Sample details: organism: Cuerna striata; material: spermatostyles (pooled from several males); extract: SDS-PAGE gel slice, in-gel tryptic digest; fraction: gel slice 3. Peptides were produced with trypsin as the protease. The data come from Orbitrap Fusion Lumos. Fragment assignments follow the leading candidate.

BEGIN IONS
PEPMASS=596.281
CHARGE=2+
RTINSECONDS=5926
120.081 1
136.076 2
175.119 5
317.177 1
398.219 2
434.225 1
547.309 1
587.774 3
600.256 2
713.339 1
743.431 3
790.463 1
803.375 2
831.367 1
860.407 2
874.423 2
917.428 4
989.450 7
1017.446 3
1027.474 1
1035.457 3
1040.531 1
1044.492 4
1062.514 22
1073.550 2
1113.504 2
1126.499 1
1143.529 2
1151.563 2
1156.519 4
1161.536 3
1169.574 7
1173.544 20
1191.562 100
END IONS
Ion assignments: no assignments
Putative peptide: unidentified